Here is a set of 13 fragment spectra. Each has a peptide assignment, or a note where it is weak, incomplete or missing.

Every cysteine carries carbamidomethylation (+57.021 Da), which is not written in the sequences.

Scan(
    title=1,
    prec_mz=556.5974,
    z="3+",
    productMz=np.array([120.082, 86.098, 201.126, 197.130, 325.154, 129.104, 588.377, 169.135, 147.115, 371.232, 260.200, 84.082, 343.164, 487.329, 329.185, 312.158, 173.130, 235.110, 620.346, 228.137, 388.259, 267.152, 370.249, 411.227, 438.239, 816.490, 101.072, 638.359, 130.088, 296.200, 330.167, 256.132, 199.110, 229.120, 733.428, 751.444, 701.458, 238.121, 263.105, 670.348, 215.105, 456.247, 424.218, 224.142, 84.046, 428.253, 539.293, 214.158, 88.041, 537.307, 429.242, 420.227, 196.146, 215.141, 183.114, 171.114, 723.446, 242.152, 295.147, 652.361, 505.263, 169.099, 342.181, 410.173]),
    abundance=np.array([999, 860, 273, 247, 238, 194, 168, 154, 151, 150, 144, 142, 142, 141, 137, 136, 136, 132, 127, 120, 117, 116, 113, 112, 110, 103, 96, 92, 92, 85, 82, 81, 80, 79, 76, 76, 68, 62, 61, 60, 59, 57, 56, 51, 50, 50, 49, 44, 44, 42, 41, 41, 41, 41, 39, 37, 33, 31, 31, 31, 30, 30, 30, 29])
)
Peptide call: [Acetyl]-SKAT[Phospho]VY[Phospho]N[Deamidated]TLNILK (0.55) / [Acetyl]-SKAT[Phospho]VY[Phospho]NTLNILK via the M+1 peak (0.35)
Either deamidation, or the instrument picked a heavier isotope.
Peak identities for the leading candidate:
immonium L/I	86.098
y1-H2O	129.104
y1	147.115
y2	260.200
immonium K-NH3	84.082
y4	487.329
b3	329.185
b3-NH3	312.158
y7	816.490
y1-NH3	130.088
int. N[Deamidated]TL	330.167
y6	701.458

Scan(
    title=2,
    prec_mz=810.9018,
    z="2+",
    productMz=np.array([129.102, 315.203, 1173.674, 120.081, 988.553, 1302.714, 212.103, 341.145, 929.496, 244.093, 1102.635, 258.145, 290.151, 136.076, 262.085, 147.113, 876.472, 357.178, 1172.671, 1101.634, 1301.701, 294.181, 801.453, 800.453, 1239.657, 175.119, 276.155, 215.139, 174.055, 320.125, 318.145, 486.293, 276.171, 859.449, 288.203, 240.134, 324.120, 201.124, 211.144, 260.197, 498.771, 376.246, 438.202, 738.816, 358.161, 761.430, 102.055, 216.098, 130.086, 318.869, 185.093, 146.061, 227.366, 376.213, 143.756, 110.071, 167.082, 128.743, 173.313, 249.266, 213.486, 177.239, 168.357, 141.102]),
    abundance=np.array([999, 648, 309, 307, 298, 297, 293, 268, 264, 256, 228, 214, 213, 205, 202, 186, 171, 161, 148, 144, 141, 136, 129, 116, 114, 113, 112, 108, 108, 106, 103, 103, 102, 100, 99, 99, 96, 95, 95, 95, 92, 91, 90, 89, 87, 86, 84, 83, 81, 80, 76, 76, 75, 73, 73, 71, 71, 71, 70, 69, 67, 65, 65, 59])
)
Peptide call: unassigned

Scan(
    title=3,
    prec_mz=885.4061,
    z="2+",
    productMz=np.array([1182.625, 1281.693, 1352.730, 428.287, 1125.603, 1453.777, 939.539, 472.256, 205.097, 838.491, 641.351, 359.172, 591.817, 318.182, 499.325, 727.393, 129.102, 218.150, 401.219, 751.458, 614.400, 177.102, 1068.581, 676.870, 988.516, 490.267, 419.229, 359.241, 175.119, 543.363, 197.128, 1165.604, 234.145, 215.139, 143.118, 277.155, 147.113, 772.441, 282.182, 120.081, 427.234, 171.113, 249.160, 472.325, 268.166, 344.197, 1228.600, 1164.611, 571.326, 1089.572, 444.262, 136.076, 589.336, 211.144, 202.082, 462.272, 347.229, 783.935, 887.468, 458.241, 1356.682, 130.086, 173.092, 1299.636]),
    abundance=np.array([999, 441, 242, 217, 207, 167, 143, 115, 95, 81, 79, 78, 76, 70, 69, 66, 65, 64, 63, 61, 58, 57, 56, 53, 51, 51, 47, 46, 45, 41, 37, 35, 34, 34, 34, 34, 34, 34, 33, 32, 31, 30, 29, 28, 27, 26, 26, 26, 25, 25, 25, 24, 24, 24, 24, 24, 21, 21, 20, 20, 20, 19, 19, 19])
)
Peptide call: unidentified

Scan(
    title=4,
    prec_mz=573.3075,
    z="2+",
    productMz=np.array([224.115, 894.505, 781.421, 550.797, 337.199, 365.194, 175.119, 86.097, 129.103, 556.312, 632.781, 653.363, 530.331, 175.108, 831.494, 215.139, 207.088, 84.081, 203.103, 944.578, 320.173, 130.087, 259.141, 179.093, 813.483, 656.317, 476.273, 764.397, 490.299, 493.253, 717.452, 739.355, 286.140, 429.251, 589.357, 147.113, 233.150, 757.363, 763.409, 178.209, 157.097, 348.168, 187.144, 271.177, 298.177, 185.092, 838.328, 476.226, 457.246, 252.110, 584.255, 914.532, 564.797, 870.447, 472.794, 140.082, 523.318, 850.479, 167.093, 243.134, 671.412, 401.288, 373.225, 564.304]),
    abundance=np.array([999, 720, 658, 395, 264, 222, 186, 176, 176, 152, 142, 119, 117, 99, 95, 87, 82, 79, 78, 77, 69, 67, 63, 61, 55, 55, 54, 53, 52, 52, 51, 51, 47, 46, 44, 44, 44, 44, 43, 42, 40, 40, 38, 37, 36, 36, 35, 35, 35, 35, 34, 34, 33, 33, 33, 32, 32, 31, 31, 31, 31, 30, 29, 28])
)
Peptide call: no confident match

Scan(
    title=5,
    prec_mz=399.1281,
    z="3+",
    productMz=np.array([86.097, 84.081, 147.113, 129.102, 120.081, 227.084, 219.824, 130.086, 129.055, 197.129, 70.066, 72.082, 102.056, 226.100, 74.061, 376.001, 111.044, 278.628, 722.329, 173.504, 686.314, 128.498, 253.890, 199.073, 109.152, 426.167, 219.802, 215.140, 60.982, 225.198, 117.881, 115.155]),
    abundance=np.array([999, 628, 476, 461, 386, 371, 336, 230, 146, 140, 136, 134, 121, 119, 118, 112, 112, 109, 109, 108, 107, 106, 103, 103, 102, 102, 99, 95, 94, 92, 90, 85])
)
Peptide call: no reliable match

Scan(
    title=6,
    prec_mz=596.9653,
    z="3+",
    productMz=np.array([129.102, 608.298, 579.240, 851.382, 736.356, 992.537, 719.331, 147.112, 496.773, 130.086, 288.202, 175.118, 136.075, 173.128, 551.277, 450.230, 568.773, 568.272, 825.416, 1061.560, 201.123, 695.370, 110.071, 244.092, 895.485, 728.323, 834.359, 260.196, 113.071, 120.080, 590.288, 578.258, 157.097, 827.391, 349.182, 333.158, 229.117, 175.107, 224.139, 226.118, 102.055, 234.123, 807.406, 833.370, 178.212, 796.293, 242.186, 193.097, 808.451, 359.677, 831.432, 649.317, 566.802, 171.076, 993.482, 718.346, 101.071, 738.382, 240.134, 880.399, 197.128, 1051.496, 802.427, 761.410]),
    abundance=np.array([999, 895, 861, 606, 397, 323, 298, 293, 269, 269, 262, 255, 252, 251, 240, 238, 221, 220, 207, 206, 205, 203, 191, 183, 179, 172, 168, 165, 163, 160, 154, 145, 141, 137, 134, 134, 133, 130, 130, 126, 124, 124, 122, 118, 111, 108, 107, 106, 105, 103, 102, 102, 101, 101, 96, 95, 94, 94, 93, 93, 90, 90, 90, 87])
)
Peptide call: none found

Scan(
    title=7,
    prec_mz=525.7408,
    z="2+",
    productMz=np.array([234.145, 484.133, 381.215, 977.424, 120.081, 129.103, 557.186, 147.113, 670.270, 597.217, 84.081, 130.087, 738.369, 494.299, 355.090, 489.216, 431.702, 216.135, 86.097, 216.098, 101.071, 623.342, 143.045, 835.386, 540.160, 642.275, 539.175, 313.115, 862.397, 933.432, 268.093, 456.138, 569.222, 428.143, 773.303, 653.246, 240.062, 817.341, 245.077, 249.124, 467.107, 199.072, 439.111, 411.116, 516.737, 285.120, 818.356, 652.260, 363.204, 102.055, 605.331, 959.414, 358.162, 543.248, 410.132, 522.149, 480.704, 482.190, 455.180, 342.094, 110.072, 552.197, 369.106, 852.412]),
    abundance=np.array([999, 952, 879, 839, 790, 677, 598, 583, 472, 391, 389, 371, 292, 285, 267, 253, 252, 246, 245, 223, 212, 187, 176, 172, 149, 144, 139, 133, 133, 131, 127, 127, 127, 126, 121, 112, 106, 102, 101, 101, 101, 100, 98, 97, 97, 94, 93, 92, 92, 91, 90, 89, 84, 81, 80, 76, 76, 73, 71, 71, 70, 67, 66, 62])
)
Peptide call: no reliable match

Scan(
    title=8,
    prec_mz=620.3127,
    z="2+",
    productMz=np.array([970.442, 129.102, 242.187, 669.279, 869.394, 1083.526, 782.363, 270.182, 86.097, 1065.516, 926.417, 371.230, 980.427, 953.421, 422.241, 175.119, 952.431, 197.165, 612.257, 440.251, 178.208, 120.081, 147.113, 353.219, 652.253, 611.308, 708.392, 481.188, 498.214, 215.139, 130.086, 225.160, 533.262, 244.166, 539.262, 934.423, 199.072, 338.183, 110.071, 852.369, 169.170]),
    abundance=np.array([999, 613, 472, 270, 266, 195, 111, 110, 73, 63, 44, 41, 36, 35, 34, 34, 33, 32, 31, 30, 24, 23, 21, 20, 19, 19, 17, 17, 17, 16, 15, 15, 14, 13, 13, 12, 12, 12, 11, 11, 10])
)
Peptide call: unidentified

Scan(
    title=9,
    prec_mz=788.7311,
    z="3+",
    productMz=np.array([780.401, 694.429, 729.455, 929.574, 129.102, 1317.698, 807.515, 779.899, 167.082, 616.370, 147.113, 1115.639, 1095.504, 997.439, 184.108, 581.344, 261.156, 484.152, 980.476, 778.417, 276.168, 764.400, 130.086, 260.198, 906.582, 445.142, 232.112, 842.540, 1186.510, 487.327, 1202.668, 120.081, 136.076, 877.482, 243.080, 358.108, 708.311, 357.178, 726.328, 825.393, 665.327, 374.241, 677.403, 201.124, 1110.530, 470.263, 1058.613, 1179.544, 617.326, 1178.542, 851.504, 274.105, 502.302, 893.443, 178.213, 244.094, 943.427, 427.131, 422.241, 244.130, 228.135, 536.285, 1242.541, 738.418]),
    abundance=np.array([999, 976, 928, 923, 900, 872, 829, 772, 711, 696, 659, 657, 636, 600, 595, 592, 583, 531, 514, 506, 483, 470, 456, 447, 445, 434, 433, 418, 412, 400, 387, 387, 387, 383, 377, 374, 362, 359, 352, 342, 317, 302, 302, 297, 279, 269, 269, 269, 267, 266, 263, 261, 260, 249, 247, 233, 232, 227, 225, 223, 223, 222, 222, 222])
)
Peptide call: none found

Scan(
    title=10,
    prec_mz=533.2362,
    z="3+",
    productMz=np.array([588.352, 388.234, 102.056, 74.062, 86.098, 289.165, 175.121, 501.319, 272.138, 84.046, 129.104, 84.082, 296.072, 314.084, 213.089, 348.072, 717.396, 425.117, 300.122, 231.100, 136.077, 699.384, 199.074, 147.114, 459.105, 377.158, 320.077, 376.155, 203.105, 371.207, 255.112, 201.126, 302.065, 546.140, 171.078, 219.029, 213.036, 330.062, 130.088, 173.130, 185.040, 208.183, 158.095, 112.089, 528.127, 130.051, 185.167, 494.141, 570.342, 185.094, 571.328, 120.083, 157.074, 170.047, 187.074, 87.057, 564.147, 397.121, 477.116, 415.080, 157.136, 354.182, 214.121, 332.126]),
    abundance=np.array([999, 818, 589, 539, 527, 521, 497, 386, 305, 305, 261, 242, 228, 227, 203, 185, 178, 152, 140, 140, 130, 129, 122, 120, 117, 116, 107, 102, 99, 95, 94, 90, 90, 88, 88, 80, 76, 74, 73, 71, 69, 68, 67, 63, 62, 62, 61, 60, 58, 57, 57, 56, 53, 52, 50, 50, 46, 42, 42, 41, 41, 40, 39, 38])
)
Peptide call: not identified

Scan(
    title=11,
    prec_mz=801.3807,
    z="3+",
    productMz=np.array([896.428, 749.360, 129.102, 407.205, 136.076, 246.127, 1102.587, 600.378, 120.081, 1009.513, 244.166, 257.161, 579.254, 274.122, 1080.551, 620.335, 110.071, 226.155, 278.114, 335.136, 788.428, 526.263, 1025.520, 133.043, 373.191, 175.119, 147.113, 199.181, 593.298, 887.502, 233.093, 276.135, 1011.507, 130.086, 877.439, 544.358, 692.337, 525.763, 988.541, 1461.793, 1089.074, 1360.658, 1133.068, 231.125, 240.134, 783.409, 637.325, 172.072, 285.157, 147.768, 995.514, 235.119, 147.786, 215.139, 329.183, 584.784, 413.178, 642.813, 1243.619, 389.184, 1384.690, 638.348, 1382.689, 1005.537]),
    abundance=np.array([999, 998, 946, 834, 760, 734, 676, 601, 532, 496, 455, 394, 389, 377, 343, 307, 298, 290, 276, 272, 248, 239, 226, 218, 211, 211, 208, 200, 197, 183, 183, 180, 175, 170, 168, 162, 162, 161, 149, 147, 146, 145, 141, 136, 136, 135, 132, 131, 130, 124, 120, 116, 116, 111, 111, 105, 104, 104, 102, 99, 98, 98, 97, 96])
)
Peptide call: unidentified

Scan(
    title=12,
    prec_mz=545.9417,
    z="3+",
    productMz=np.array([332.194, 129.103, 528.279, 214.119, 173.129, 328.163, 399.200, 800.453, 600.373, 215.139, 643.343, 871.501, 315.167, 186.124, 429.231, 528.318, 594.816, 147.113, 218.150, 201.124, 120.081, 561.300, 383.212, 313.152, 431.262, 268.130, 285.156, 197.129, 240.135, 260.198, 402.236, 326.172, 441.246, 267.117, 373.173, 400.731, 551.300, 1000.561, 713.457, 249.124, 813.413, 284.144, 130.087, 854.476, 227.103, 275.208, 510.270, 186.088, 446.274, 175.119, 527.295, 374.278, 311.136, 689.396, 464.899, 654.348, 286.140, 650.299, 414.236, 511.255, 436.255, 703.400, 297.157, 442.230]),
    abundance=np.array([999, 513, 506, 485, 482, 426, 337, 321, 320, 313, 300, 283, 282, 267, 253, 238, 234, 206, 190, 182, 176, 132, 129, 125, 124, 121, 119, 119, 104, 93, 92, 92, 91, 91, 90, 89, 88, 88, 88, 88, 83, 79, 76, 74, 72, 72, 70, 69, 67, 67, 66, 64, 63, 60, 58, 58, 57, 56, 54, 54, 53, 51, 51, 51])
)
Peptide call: unidentified

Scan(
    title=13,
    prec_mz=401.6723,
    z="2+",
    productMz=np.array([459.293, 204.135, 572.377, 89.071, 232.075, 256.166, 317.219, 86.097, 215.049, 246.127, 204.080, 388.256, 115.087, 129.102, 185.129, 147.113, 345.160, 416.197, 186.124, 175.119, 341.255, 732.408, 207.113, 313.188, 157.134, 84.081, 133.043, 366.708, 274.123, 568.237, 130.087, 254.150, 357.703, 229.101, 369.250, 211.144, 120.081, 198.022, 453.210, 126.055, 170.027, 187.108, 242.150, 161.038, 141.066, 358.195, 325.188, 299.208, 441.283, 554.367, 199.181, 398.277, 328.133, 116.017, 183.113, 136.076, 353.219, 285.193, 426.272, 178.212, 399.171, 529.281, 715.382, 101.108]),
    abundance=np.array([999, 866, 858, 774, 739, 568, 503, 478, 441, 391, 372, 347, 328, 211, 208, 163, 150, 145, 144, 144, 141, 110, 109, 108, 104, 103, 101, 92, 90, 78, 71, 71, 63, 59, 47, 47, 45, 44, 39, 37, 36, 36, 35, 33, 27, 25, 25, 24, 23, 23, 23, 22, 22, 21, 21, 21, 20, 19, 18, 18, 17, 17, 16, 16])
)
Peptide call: CT[Phospho]AAIGK via the M+2 peak (0.99)
Molecular formula: C29H54N9O13PS | Intensity explained: 44% | Residues whose order the peaks leave open: C1-T2
Peak identities:
y5	459.293
y2	204.135
int. AAI	256.166
y3	317.219
immonium L/I	86.097
y4	388.256
y1-H2O	129.102
y1	147.113
y2-H2O	186.124
int. AAIG	313.188
immonium K-NH3	84.081
a1	133.043
y1-NH3	130.087
y2-NH3	187.108
int. AIG	242.150
y3-H2O	299.208
immonium K	101.108

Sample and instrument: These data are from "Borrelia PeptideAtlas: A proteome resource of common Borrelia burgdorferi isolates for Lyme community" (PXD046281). Organism of origin: Borreliella burgdorferi. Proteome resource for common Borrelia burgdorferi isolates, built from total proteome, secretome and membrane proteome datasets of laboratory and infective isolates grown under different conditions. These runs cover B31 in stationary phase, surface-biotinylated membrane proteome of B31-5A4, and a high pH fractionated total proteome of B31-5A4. Cultured spirochetes; membrane proteins enriched by surface biotinylation, total proteome fractionated by high pH reversed-phase chromatography; tryptic digests analysed by LC-MS/MS (Q Exactive and other instruments).